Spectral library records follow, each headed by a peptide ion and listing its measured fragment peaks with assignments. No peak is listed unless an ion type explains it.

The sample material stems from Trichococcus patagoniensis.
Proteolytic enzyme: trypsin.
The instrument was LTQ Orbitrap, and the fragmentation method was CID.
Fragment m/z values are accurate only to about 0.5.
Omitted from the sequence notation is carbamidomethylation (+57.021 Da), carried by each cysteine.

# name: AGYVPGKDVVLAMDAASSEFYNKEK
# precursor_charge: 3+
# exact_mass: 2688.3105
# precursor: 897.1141
- 363.02 , 2 (a4)
- 390.82 , 2 (b4)
- 637.32 , 3 (y11²⁺)
- 767.36 , 35 (y21³⁺)
- 800.04 , 6 (y22³⁺)
- 828.33 , 2 (y6)
- 873.53 , 3 (y24³⁺)
- 957.14 , 2 (y7)
- 1008.96 , 4 (y18²⁺)
- 1026.37 , 3 (y8-H2O)
- 1027.32 , 3 (y8-NH3)
- 1044.15 , 4 (y8)
- 1045.31 , 1 (y8 M+1)
- 1101.63 , 3 (y20²⁺)
- 1131.44 , 6 (y9)
- 1132.45 , 3 (y9 M+1)
- 1141.11 , 4 (y21-H2O²⁺)
- 1150.49 , 100 (y21²⁺)
- 1202.44 , 3 (y10)
- 1203.40 , 1 (y10 M+1)
Confidence in the match: very strong